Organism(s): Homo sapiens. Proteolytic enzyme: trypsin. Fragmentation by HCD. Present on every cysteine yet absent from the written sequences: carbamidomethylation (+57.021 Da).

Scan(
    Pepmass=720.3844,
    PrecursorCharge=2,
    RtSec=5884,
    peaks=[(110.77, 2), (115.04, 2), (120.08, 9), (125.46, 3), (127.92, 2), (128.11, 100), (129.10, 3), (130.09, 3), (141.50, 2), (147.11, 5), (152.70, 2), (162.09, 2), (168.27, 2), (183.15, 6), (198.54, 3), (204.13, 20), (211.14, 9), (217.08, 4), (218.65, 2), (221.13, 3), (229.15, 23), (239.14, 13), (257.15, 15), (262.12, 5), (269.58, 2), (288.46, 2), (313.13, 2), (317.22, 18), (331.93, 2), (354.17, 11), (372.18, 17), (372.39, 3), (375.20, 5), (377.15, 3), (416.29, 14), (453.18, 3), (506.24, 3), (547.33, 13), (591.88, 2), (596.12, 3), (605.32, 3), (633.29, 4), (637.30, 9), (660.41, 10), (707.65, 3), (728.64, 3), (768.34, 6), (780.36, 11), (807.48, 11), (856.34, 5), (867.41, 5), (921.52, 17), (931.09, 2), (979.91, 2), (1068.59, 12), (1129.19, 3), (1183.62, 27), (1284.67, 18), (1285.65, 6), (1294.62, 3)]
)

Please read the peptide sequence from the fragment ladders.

The precursor m/z of 720.3844 at charge 2+ translates to a neutral mass of 1438.754 Da.

Take water plus a proton (19.018) as the start and read the y series from the C-terminus:
y1 147.11: +128.09 = K
y2 204.13: +57.02 = G
y3 317.22: +113.09 = L/I
y4 416.29: +99.07 = V
y5 547.33: +131.04 = M
y6 660.41: +113.08 = L/I
y7 807.48: +147.07 = F
y8 921.52: +114.04 = N
y9 1068.59: +147.07 = F
y10 1183.62: +115.03 = D
y11 1284.67: +101.05 = T
Spacing between the final y ion and MH+: 155.09 = L/I with the terminal +42.01

Beginning at a proton (1.007), read the b ions from the N-terminus:
b2 257.15: +256.14 = maybe K + Q; order not shown
b3 372.18: +115.03 = D
b5 633.29: +261.11 = maybe F + N; order not shown
b6 780.36: +147.07 = F

The peptide matched here is (ac)-LTDFNFLMVLGK; its mass is calculated as 1438.753 Da. Telling L from I takes more than these masses.

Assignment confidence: very high
Peaks accounted for: 147.11 y1, 204.13 y2, 317.22 y3, 416.29 y4, 547.33 y5, 660.41 y6, 807.48 y7, 921.52 y8, 1068.59 y9, 1183.62 y10, 1284.67 y11, 257.15 b2, 372.18 b3, 633.29 b5, 780.36 b6, 129.10 y1-18, 130.09 y1-17, 239.14 b2-18, 354.17 b3-18, 128.11 a1, 229.15 a2, 217.08 TD internal, 262.12 FN internal, 377.15 DFN internal, 506.24 NFLM internal, 120.08 Imm-F